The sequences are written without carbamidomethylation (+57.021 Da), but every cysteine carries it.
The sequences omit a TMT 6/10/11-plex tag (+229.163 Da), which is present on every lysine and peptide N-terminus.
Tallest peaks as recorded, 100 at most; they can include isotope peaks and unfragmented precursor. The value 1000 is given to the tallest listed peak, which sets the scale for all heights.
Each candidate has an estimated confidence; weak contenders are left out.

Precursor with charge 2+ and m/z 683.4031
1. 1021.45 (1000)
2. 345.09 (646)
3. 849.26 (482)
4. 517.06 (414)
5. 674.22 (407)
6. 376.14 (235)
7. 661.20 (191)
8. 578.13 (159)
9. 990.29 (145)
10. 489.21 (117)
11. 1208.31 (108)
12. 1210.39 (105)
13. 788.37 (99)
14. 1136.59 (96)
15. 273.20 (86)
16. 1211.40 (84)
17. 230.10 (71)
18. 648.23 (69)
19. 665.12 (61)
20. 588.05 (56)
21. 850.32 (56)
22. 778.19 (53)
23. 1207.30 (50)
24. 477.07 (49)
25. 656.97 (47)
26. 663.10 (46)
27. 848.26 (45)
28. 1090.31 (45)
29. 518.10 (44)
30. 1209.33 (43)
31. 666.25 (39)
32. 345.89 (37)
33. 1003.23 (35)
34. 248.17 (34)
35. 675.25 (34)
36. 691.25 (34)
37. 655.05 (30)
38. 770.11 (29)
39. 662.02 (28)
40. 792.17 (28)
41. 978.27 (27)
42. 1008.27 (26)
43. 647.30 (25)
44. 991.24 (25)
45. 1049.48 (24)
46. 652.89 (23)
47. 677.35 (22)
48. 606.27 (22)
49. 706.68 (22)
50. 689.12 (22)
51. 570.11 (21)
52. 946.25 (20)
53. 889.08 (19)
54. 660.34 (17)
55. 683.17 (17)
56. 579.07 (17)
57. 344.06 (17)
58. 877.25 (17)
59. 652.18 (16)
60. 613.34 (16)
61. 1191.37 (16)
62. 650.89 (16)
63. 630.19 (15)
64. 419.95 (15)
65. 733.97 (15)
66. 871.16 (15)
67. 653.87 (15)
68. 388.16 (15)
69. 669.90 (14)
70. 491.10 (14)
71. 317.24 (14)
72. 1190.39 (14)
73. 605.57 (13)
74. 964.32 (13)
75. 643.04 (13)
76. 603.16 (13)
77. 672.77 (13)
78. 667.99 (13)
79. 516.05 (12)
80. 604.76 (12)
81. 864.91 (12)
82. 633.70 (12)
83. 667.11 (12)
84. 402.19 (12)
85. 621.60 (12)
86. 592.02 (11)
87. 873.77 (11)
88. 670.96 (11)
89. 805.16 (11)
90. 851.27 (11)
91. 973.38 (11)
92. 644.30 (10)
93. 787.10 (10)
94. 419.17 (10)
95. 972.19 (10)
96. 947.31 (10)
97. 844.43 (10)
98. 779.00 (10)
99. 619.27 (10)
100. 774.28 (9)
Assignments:
376.14 → y1
578.13 → y3
677.35 → y4
778.19 → y5
978.27 → y7
1049.48 → y8
489.21 → b3
588.05 → b4
689.12 → b5
788.37 → b6
990.29 → b8
570.11 → b4-H2O
661.20 → a5
674.22 → precursor-H2O^2+
579.07 → y3 iso1
779.00 → y5 iso1
991.24 → b8 iso1
Best match: SATVTVSDK, probability 0.99
Modifications: only the fixed ones
Theoretical neutral mass: 1364.7917 Da
Error: -0.0 ppm
Intensity explained: 26%
Bonds covered: 7 of 8
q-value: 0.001
From protein: Type II inositol 1,4,5-trisphosphate 5-phosphatase (Inpp5b, Q8K337)
Location: 304-312
Organism: Mus musculus
Precursor neutral mass: 1364.792 Da
Order taken from the database: S7-D8

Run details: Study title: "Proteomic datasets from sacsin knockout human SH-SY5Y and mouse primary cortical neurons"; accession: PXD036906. The biological source of the sample is Mus musculus. Proteolysis: trypsin. Fragmentation type: CID. Fragment tolerance: 0.5 m/z.